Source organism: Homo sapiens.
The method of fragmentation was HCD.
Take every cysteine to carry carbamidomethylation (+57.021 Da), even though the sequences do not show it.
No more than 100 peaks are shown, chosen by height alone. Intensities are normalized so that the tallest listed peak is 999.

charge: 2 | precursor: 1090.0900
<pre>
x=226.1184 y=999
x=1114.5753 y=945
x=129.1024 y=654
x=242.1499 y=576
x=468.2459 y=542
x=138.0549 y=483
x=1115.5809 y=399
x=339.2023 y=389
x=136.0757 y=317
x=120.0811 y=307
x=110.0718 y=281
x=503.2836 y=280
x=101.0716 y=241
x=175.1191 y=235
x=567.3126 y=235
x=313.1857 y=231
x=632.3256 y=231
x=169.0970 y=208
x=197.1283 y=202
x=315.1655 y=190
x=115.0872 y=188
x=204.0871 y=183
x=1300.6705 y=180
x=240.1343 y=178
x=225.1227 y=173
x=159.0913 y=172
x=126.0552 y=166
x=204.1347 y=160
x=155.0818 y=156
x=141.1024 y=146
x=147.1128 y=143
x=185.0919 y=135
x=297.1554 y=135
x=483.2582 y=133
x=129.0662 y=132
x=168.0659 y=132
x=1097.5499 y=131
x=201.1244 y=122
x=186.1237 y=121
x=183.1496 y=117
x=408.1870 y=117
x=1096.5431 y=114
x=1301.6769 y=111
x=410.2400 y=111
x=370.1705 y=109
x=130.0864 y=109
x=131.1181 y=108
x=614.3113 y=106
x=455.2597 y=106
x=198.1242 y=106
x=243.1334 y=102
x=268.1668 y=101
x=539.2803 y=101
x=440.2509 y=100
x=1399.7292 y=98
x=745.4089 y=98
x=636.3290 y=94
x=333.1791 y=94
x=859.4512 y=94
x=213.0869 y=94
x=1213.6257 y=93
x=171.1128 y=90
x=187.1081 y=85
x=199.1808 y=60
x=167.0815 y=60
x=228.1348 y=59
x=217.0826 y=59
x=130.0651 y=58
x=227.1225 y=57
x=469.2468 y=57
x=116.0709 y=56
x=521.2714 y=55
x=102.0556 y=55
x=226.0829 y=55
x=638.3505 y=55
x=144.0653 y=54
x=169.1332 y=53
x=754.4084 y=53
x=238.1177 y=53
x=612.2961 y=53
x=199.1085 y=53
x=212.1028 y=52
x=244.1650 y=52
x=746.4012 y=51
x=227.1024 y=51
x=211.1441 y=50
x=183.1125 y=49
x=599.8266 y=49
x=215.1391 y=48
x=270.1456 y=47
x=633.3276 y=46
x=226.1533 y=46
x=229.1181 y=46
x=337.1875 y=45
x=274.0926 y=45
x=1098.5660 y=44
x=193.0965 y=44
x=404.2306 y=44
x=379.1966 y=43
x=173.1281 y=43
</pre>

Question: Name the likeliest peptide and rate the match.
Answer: IQAPQLEVSVPSANIEGLEGK, 0.99

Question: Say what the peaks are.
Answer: y1 +K (147.1128); y2 +G (204.1347); y3 +E (333.1791); y5 +GL (503.2836); y6 +E (632.3256); y7 +I (745.4089); y8 +N (859.4512); y11 +PSA (1114.5753); y13 +SV (1300.6705); y14 +V (1399.7292); b2 +IQ (242.1499); b3 +A (313.1857); b4 +P (410.2400); y1-H2O (129.1024); y1-NH3 (130.0864); y2-H2O (186.1237); y2-NH3 (187.1081); y3-H2O (315.1655); y6-H2O (614.3113); y11-NH3 (1097.5499); b2-NH3 (225.1227); b5-NH3 (521.2714); int QAP (297.1554); int PQL (339.2023); int PSAN (370.1705); int PQLE (468.2459); int PSANI (483.2582); int PQLEV (567.3126); int PSANIE (612.2961); Imm-Q (101.0716); Imm-E (102.0556); int PQLE isotope (469.2468); y6 isotope (633.3276); y11 isotope (1115.5809); y13 isotope (1301.6769)

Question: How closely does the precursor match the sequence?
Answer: The deviation from the calculated m/z of 1090.0839 is +5.6 ppm.

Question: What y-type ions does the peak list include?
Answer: y1, y2, y3, y5, y6, y7, y8, y11, y13 and y14.

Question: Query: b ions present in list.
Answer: b2, b3 and b4.